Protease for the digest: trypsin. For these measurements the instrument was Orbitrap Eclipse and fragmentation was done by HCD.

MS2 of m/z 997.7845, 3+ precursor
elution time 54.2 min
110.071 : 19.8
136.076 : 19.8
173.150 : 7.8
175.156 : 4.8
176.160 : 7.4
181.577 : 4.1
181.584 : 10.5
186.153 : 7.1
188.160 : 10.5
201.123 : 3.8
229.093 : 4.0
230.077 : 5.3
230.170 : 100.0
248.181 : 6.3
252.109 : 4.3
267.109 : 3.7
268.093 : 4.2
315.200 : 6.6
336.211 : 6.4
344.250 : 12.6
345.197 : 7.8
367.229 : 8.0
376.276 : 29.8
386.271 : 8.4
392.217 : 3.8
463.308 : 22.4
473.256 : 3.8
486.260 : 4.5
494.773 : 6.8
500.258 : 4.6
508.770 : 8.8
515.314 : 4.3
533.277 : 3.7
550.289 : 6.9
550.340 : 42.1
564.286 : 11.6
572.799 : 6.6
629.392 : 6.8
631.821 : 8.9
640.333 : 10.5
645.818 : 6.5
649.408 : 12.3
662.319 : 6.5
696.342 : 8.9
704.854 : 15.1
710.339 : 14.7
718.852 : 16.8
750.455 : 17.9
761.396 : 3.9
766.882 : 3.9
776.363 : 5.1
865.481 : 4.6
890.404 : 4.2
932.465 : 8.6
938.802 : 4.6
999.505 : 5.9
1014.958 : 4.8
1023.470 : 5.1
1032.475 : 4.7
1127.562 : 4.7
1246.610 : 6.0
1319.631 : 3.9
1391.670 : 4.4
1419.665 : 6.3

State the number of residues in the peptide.
It has 20 residues.

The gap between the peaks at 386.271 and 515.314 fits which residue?
Here the gap is 129.043, a match for glutamate (E) with its residue mass of 129.043.

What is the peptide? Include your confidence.
[+229.1629]-RERESEQYEIS[+79.9663]S[+79.9663]ENDTVSSK[+229.1629] (98%)

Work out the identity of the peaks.
* 376.276 = y1
* 463.308 = y2
* 550.340 = y3
* 649.408 = y4
* 750.455 = y5
* 865.481 = y6
* 386.271 = b1
* 515.314 = b2
* 336.211 = b3++
* 508.770 = b6++
* 572.799 = b7++
* 718.852 = b9++
* 392.217 = b4-NH3++
* 999.505 = b6-NH3
* 500.258 = b6-NH3++
* 1127.562 = b7-NH3
* 564.286 = b7-NH3++
* 645.818 = b8-NH3++
* 1419.665 = b9-NH3
* 710.339 = b9-NH3++
* 766.882 = b10-NH3++
* 201.123 = internal TV
* 230.077 = internal ND
* 136.076 = immonium Y
* 230.170 = intact tag

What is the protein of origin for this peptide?
Replication factor C subunit 1 (PF3D7_0219600, O96271), residues 165 to 184.

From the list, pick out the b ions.
b1, b2, b3, b6, b7 and b9.